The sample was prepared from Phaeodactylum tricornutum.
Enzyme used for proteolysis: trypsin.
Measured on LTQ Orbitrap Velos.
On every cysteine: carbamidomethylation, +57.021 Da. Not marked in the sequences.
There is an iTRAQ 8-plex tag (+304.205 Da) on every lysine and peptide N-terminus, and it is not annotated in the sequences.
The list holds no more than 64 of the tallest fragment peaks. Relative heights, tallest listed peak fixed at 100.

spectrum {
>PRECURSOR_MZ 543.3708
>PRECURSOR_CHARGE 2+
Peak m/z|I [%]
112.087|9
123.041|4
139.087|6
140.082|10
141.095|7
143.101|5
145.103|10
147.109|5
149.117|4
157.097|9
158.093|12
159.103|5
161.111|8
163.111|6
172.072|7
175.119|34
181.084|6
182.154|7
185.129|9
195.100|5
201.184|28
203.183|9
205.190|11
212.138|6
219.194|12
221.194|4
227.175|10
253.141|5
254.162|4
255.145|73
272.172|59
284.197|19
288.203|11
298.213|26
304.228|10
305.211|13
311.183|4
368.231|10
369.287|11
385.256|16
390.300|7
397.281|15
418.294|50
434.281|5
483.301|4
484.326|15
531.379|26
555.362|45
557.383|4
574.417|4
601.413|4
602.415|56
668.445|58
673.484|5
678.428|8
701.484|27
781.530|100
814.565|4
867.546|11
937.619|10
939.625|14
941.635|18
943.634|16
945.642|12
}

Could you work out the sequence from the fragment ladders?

Precursor m/z 543.3708 at 2+ works out to 1084.727 Da neutral mass.

y series, read from the C-terminus, beginning at water plus a proton (19.018):
y1 175.119: +156.101 = R
y2 272.172: +97.053 = P
y3 385.256: +113.084 = L/I
y4 484.326: +99.070 = V
y5 555.362: +71.036 = A
y6 668.445: +113.083 = L/I
Last y ion to MH+: 417.29 = L/I with the terminal +304.21

From the N-terminus, the b series, with one proton (1.007) as its origin:
b1 418.294: +417.287 = L/I with the terminal +304.21
b2 531.379: +113.085 = L/I
b3 602.415: +71.036 = A
b4 701.484: +99.069 = V
b5 814.565: +113.081 = L/I
Step from the last b ion to MH+ less water: 253.16 = a mass that would fit P + R

The match is LLAVIPR (calculated mass 1084.728 Da). Caveat: nothing in these steps tells L from I.

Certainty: high, 99%
Identified fragments: y1 = 175.119 | y2 = 272.172 | y3 = 385.256 | y4 = 484.326 | y5 = 555.362 | y6 = 668.445 | b1 = 418.294 | b2 = 531.379 | b3 = 602.415 | b4 = 701.484 | b5 = 814.565 | y1-NH3 = 158.093 | y2-H2O = 254.162 | y2-NH3 = 255.145 | y3-NH3 = 368.231 | a1 = 390.300 | a3 = 574.417 | int. LA = 185.129 | int. LAV = 284.197 | int. LAVI = 397.281 | immonium R-NH3 = 112.087 | whole tag = 305.211